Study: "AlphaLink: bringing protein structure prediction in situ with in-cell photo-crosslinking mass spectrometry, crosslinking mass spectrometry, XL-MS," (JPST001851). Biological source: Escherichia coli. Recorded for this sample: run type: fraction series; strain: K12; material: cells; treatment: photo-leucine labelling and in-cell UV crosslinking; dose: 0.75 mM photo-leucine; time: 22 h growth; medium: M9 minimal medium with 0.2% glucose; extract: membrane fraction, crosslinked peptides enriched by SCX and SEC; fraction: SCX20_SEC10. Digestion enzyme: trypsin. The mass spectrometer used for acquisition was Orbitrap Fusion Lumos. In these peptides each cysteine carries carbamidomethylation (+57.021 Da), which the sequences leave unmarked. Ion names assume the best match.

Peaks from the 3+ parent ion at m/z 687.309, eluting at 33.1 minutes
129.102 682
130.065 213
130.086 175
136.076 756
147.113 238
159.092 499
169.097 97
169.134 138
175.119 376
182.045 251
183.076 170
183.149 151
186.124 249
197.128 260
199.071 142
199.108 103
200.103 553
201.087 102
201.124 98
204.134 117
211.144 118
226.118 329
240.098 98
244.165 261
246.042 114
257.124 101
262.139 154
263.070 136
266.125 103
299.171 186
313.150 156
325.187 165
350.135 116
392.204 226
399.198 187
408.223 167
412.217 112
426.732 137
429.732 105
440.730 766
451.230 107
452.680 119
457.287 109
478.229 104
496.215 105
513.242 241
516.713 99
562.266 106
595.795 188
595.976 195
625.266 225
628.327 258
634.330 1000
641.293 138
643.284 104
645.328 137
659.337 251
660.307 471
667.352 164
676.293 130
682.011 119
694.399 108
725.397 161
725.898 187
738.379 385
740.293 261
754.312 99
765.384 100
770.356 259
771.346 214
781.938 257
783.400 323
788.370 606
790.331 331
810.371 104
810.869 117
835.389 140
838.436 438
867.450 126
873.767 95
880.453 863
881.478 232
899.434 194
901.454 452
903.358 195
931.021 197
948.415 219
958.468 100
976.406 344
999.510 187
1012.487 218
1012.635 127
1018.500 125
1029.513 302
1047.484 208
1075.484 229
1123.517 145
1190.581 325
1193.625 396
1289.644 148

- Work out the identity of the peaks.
  129.10 is y1-H2O | 130.09 is y1-NH3 | 136.08 is Y immonium | 147.11 is y1 | 199.07 is b2-CH4SO | 200.10 is y3 2+ | 257.12 is y4 2+ | 262.14 is y2 | 263.07 is b2 | 350.14 is YAD internal | 399.20 is y3 | 451.23 is y7 2+ | 478.23 is KYAD internal | 496.22 is y4-NH3 | 513.24 is y4 | 625.27 is b5 | 643.28 is y5-NH3 | 660.31 is y5 | 676.29 is b6-CH4SO | 740.29 is b6 | 770.36 is y6-H2O | 771.35 is y6-NH3 | 788.37 is y6 | 835.39 is y13 2+ | 899.43 is y14 2+ | 901.45 is y7 | 903.36 is b7 | 1012.49 is y8-NH3 | 1029.51 is y8

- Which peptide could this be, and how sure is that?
    DM[Oxidation]KYADYQQIQFNHDK (99%)

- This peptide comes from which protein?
  Glucans biosynthesis protein G (mdoG, P67556), residues 53 to 68.

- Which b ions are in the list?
  b2, b5, b6 and b7.

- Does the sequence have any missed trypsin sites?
  Missed after K3; count 1.